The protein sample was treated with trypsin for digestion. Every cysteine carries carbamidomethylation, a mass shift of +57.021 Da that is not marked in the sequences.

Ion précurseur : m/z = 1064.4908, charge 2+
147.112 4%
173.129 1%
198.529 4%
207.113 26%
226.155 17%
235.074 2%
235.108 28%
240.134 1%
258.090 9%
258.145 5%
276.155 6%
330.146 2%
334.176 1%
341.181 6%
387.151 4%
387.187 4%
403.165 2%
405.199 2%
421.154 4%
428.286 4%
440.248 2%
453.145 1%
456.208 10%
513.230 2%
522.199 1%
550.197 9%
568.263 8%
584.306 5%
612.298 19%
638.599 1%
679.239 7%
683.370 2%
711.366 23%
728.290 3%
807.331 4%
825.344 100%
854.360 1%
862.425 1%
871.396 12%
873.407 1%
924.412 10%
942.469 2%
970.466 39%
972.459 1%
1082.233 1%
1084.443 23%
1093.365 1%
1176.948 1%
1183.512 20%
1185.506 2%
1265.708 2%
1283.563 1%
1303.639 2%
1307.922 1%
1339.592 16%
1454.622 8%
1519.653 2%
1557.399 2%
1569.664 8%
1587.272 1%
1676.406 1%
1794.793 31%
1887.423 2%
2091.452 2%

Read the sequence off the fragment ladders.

With m/z 1064.4908 and charge 2+, the precursor has a neutral mass of 2126.967 Da.

y series, read from the C-terminus, starting from water plus a proton (19.018):
y1 147.112: +128.094 = K
y2 276.155: +129.043 = E
y3 405.199: +129.044 = E
y4 568.263: +163.064 = Y
y5 728.290: +160.027 = C(+57.02)
y6 825.344: +97.054 = P
y7 924.412: +99.068 = V
y8 1084.443: +160.031 = C(+57.02)
y9 1183.512: +99.069 = V
y11 1339.592: +156.080 = a gap that fits G + V (order open)
y12 1454.622: +115.030 = D
y13 1569.664: +115.042 = D
y15 1794.793: +225.129 = a gap that fits K + P, or P + Q (order open)
MH+ - last y ion: 333.18 = a stretch of undetermined residues

Stepping through the b ions from the N-terminus, beginning from a proton (1.007):
b2 235.108: +234.101 = a gap that fits A + Y, or F + S, or H + P (order open)
b3 334.176: +99.068 = V
b? 1303.639: +969.463 = a stretch of undetermined residues

Result: <gap 234.101>V<gap 225.129>DD<gap 156.080>VCVPCYEEK, incomplete where a mass is shown.

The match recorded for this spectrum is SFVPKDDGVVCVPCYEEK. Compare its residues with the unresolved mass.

Gap 234.101 -> SF (234.100)
Gap 225.129 -> PK (225.148)
Gap 156.080 -> GV (156.090)
Peptide mass: 2126.965 Da (calculated).

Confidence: confident
Peak identities:
147.112: y1
207.113: a2
226.155: int PK
235.108: b2
258.090: int PC
258.145: y2-H2O
276.155: y2
334.176: b3
341.181: int PKD
387.151: int DDGV
387.187: y3-H2O
405.199: y3
421.154: int PCY
440.248: int VPKD
453.145: int CYE
456.208: int PKDD
513.230: int PKDDG
550.197: int PCYE
568.263: y4
612.298: int PKDDGV
679.239: int PCYEE
728.290: y5
807.331: y6-H2O
825.344: y6
924.412: y7
1084.443: y8
1183.512: y9
1303.639: b12
1339.592: y11
1454.622: y12
1569.664: y13
1794.793: y15